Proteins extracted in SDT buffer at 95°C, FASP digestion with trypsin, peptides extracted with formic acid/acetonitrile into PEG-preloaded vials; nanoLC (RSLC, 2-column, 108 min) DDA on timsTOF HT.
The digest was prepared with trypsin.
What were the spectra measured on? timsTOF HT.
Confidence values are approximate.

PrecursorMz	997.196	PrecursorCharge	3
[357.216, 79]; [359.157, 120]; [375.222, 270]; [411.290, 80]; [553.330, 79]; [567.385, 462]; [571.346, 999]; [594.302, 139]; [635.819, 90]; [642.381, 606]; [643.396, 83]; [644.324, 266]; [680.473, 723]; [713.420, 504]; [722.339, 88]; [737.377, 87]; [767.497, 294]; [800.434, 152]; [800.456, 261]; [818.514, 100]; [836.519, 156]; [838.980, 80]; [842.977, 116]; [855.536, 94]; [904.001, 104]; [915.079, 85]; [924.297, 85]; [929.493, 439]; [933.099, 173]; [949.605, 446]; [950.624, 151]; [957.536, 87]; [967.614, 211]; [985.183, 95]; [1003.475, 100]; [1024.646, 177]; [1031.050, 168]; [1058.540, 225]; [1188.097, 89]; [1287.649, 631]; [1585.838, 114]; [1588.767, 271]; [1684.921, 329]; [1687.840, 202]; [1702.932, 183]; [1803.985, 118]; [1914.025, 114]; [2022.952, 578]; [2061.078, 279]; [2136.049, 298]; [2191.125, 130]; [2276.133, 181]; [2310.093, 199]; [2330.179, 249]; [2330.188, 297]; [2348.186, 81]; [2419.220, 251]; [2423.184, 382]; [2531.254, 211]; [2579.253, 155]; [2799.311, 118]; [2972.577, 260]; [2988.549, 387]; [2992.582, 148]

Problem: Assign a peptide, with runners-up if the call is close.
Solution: ALLIGVLSSLGN[+0.9840]YVDSVTQEESAAPVEVK (0.95)

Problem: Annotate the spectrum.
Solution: [(357.22, "y7^2"), (359.16, "int. TQE"), (375.22, "y3"), (411.29, "b4"), (553.33, "y5-H2O"), (567.39, "b6"), (571.35, "y5"), (635.82, "y12-NH3^2"), (642.38, "y6"), (644.32, "y12^2"), (680.47, "b7"), (713.42, "y7"), (737.38, "y14^2"), (767.50, "b8"), (800.46, "y8"), (836.52, "b9-H2O"), (929.49, "y9"), (949.61, "b10-H2O"), (967.61, "b10"), (1003.48, "y19-NH3^2"), (1024.65, "b11"), (1058.54, "y10"), (1287.65, "y12"), (1585.84, "b16-H2O"), (1588.77, "y15"), (1684.92, "b17-H2O"), (1687.84, "y16"), (1702.93, "b17"), (1803.99, "b18"), (1914.03, "b19-H2O"), (2022.95, "y19"), (2061.08, "b20"), (2136.05, "y20"), (2310.09, "y22"), (2330.18, "b23-H2O"), (2348.19, "b23"), (2419.22, "b24"), (2423.18, "y23"), (2579.25, "y25")]